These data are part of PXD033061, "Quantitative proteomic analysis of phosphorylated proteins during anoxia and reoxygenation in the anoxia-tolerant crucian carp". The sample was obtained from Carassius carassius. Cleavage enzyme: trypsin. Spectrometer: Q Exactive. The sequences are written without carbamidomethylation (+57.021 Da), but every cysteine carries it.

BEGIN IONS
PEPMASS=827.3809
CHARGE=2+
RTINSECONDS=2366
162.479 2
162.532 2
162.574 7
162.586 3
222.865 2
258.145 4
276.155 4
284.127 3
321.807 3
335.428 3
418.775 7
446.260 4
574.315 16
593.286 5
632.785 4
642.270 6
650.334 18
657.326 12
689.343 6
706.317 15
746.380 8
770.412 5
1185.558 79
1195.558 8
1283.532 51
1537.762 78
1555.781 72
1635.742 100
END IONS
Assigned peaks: 276.155 = y_2, 446.260 = y_4, 574.315 = y_6, 689.343 = y_7, 1283.532 = y_12, 642.270 = y_12(2+), 706.317 = y_13(2+), 258.145 = y_2-18, 1185.558 = y_12-98, 593.286 = y_12-98(2+), 657.326 = y_13-98(2+)
First choice: ELKPCAS(+79.97)VDGAAVEK (very likely)
Elemental formula: C66H113N18O27PS | Calculated mass: 1652.7481 Da | Backbone bonds with an ion: 6 of 14 | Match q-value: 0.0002 | Source protein: Pleckstrin homology domain-containing family O member 2-like (LOC113051965, A0A6P6KLH5) | Protein positions: 265-279 | Order not fixed by the main ion series: E1-L2, P4-V8, G10-A11, A12-V13, E14-K15